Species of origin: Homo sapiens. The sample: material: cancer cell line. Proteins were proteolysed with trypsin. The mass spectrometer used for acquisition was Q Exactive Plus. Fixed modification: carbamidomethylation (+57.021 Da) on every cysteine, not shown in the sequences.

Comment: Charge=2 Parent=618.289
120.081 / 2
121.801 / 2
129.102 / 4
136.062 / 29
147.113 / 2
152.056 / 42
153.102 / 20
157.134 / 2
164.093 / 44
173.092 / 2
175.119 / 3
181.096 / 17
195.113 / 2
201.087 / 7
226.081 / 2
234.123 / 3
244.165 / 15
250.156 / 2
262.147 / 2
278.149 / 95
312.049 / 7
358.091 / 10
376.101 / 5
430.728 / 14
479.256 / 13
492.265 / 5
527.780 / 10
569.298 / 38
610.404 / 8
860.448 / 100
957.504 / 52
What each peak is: 147.113 [y1], 244.165 [y2], 860.448 [y8], 430.728 [y8(2+)], 957.504 [y9], 479.256 [y9(2+)], 527.780 [y10(2+)], 129.102 [y1-H2O], 181.096 [b2-H3PO4], 278.149 [b3-H3PO4], 569.298 [precursor-H3PO4(2+)], 195.113 [internal-PP], 120.081 [imm. F]
Ranked matches: {"T[+79.9663]PPPPSSTFPK": "firm"}
Modified residues: phosphorylation on T1
Formula: C54H83N12O19P
Calculated mass: 1234.5635 Da
Intensity explained: 65%
Bond coverage: 5 of 10
Protein: Pleckstrin homology-like domain family B member 2 (PHLDB2, Q86SQ0)
Taxon: Homo sapiens
Observed mass: 1234.563 Da
Order taken from the database: P4-F9